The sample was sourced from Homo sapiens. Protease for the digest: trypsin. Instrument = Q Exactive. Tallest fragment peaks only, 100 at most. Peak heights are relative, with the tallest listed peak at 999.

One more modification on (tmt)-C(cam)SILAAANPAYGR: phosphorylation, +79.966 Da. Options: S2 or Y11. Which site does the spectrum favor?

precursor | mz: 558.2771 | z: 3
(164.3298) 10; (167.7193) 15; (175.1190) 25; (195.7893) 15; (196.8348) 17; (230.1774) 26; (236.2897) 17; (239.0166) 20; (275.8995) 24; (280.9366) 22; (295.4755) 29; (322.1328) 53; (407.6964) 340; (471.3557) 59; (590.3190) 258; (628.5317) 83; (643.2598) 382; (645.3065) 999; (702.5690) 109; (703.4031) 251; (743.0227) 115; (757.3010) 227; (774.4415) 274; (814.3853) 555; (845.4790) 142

The answer is Y11, corresponding to (tmt)-C(cam)SILAAANPAY(ph)GR. There is a fit between b3 at 590.3190, y5 at 643.2598 and b5 at 774.4415 and Y11, and none between b3 at 590.3190, y5 at 643.2598 and b5 at 774.4415 and S2.

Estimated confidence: high, 99%
Peak annotations: y1 175.1190; y5 643.2598; y5^2 322.1328; y6 757.3010; b3 590.3190; b4 703.4031; b5 774.4415; b6 845.4790